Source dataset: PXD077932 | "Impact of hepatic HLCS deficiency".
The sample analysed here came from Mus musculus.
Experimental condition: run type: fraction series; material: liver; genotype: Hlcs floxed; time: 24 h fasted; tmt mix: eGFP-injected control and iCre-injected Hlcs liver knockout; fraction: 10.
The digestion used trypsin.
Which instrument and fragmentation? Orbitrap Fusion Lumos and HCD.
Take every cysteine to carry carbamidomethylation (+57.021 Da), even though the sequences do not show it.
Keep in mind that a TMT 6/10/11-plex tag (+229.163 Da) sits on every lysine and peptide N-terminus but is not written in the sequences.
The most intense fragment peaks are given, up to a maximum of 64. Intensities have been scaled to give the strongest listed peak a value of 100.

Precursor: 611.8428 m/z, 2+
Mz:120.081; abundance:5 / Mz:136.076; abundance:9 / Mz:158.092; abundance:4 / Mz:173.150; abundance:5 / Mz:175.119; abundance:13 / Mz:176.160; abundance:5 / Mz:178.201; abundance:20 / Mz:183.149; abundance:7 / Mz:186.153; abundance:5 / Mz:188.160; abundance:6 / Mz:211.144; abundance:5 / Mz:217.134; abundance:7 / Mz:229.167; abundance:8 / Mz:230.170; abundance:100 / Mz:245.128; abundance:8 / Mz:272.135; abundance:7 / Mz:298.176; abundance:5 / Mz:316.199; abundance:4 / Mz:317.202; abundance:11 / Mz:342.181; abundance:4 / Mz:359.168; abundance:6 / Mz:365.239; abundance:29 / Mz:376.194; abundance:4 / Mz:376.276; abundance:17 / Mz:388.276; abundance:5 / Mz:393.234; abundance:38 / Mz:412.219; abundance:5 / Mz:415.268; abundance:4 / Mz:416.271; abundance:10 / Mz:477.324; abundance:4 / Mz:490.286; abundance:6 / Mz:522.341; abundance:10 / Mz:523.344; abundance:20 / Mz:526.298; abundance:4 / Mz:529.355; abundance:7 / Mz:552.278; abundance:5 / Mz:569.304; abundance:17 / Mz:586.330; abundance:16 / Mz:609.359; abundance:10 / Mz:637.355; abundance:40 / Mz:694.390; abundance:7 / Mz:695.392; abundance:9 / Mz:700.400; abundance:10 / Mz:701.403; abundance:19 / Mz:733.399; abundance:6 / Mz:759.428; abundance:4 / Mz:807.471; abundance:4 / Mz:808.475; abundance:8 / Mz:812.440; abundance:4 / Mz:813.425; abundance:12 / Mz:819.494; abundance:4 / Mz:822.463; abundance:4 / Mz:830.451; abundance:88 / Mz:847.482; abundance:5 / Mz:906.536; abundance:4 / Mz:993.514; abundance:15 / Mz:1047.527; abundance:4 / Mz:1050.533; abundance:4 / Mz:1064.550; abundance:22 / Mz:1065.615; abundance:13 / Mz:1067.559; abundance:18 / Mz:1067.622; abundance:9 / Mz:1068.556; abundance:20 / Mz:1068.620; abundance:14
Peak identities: 175.119: y1, 376.194: y3, 586.330: y5, 733.399: y6, 830.451: y7, 393.234: b1, 490.286: b2, 637.355: b3, 158.092: y1-NH3, 272.135: y2-NH3, 359.168: y3-NH3, 569.304: y5-NH3, 812.440: y7-H2O, 813.425: y7-NH3, 365.239: a1, 609.359: a3, 298.176: internal-PLS, 342.181: internal-PFP, 412.219: internal-PLSN, 120.081: imm. F, 136.076: imm. Y, 230.170: cleaved tag
Ranked matches:
* YPFPLSNR | 0.99
Modified residues: only the fixed ones; Chemical formula: C55[13C]4H88N13[15N]O14; Monoisotopic mass: 1221.6709 Da; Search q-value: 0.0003; Species: Mus musculus; Neutral mass: 1221.671 Da; Order not shown by the fragments: P4-L5, S6-N7